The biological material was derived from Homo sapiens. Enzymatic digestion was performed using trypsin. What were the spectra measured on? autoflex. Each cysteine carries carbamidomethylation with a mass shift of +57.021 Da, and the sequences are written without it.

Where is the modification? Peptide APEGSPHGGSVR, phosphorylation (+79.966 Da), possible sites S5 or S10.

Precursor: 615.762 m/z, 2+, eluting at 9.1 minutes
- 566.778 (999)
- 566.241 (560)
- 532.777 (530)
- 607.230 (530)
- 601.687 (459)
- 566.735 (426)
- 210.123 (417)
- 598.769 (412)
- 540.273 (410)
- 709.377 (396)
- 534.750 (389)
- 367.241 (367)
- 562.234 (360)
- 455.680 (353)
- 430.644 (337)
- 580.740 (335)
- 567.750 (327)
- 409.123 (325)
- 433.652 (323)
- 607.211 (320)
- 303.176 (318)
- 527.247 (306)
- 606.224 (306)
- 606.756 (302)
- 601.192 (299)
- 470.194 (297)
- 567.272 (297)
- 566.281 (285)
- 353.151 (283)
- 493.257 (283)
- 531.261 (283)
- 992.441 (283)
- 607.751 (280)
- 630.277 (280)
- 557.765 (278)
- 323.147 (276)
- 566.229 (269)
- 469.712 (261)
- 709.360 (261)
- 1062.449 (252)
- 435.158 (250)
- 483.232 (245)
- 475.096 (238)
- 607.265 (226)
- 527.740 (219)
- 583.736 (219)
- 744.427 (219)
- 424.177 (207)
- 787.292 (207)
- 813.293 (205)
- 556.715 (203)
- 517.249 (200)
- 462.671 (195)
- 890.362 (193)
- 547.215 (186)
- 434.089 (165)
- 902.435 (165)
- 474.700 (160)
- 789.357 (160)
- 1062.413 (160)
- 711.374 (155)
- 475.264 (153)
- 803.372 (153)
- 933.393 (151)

Position of the modification: S5. Written out: APEGS(+79.97)PHGGSVR. A modification at S5 accounts for y5 at 475.264, y7 at 709.377 and b8 at 813.293, whereas one at S10 does not.

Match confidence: 99%
Annotated peaks: b5-H3PO4 424.177 | y5 475.264 | y11-H3PO4 2+ 531.261 | precursor-H3PO4 2+ 566.778 | b6-H2O 601.192 | precursor-H2O 2+ 606.756 | precursor-NH3 2+ 607.265 | y7 709.377 | b8 813.293 | y9 933.393 | y10 1062.449